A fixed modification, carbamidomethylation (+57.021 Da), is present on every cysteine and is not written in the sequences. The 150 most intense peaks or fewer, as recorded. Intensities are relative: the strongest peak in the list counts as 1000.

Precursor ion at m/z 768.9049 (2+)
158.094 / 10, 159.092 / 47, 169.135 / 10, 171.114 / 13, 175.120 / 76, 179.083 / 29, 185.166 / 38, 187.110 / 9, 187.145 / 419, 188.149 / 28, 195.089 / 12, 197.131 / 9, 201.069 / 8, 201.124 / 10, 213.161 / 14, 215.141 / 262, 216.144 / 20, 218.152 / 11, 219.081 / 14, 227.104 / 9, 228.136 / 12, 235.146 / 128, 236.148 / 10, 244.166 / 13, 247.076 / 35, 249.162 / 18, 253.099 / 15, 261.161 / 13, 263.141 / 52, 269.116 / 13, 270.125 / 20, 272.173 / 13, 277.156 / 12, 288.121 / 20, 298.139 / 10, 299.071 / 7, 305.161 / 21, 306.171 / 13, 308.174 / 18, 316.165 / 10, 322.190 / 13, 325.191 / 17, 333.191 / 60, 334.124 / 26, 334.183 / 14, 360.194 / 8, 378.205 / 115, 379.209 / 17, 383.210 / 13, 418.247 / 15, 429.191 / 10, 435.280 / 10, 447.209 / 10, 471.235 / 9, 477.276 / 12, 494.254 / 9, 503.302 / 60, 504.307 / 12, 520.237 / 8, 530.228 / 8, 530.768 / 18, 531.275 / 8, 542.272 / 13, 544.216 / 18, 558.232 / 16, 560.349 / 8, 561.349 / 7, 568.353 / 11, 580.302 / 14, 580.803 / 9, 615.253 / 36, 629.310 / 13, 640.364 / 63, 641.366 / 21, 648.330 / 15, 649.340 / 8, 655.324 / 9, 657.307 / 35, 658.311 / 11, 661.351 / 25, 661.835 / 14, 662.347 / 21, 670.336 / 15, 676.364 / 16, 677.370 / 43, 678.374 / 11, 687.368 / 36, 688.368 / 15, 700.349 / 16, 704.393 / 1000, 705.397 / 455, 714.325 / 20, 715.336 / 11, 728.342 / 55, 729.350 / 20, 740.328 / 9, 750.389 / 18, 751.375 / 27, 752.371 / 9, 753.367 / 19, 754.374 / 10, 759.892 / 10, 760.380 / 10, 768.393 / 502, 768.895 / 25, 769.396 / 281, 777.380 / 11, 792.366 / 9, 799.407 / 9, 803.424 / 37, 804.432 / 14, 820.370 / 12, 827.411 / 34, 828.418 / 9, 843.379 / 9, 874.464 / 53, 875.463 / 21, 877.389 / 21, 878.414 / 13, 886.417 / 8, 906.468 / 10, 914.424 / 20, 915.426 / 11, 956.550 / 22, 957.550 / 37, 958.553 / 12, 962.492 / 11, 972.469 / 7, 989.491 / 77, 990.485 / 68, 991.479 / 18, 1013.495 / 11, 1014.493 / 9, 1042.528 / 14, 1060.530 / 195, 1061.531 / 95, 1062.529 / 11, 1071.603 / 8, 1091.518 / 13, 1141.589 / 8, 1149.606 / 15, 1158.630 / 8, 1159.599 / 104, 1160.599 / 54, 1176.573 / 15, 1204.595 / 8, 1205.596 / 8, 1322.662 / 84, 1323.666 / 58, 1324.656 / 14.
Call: TLYVADAYHGIWK (90%)
Elemental formula: C74H105N17O19; Share of listed intensity explained: 38%; Protein's organism: Bombyx mori; Residues whose order the peaks leave open: T1-L2, W12-K13
What each peak is: 159.092 [immonium W]; 171.114 [VA internal]; 187.145 [a2]; 188.149 [a2 M+1]; 195.089 [HG internal]; 197.131 [b2-18]; 215.141 [b2]; 216.144 [b2 M+1]; 235.146 [YV-28 internal]; 236.148 [YV-28 internal M+1]; 249.162 [LY-28 internal]; 263.141 [YV internal]; 277.156 [LY internal]; 308.174 [HGI internal]; 316.165 [y2-17]; 333.191 [y2]; 360.194 [b3-18]; 378.205 [b3]; 379.209 [b3 M+1]; 429.191 [AYHG internal]; 471.235 [YHGI internal]; 477.276 [b4]; 494.254 [HGIW internal]; 503.302 [y4]; 504.307 [y4 M+1]; 530.768 [y9^2+]; 580.302 [y10^2+]; 580.803 [y10^2+ M+1]; 640.364 [y5]; 641.366 [y5 M+1]; 661.835 [y11^2+]; 759.892 [prec-18^2+]; 803.424 [y6]; 804.432 [y6 M+1]; 874.464 [y7]; 875.463 [y7 M+1]; 972.469 [y8-17]; 989.491 [y8]; 1042.528 [y9-18]; 1060.530 [y9]; 1061.531 [y9 M+1]; 1062.529 [y9 M+2]; 1091.518 [b10]; 1141.589 [y10-18]; 1159.599 [y10]; 1160.599 [y10 M+1]; 1322.662 [y11]; 1323.666 [y11 M+1]

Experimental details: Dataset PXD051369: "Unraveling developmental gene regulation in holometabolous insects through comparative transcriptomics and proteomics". The sample comes from Bombyx mori. Conditions of this sample: material: whole animal; time: egg, freshly laid (white); stage: egg. Protease: trypsin. Instrument: Orbitrap Exploris 480, HCD.